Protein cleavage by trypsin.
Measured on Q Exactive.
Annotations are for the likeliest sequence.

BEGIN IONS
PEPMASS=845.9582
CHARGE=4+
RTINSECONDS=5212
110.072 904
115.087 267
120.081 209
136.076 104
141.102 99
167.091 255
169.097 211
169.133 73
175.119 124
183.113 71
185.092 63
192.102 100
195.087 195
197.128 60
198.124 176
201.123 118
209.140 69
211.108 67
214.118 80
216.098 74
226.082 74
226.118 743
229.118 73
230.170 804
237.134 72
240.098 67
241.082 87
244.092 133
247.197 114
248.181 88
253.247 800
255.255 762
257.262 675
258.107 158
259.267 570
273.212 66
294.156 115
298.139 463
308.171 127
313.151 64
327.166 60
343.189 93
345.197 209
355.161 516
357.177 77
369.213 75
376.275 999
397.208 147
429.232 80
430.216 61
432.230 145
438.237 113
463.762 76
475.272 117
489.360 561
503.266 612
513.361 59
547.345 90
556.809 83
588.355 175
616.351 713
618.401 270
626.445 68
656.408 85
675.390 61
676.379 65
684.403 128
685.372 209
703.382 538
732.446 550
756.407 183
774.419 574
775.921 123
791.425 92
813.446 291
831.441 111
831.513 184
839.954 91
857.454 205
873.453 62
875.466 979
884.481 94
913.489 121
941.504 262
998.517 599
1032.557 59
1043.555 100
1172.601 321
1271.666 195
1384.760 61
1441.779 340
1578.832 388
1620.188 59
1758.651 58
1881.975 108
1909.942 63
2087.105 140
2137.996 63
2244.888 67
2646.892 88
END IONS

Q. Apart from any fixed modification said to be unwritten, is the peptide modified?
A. Modified: yes (a TMT 6/10/11-plex tag on the N-terminus and a TMT 6/10/11-plex tag on K27).

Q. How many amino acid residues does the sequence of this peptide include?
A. The peptide is 28 residues long.

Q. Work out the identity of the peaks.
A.
732.446  y4+
345.197  b1+ +[+229.1629]-D
432.230  b2+ +S
503.266  b3+ +A
616.351  b4+ +I
703.382  b5+ +S
774.419  b6+ +A
875.466  b7+ +T
1043.555  b9+ +PA
1172.601  b10+ +E
1271.666  b11+ +V
1384.760  b12+ +L
1441.779  b13+ +G
1578.832  b14+ +H
1881.975  b17+ +VFG
941.504  b17++
685.372  b5-H2O+
756.407  b6-H2O+
857.454  b7-H2O+
1032.557  b19-H2O++
475.272  a3+
588.355  a4+
675.390  a5+
294.156  internal-GHV
298.139  internal-PAE
308.171  internal-LGH
313.151  internal-SPQ
355.161  internal-PQE
357.177  internal-QEV
397.208  internal-PAEV
110.072  imm H
120.081  imm F
230.170  intact tag

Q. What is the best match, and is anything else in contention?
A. [+229.1629]-DSAISATPAEVLGHVFGLSPQEVNELK[+229.1629]N (high, 98%)

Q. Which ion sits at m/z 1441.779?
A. m/z 1441.779: b13+, the first 13 residues (DSAISATPAEVLG), charge 1+.

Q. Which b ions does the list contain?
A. b1, b2, b3, b4, b5, b6, b7, b9, b10, b11, b12, b13, b14 and b17.

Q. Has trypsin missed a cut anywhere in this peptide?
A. Total missed: 1 (after K27).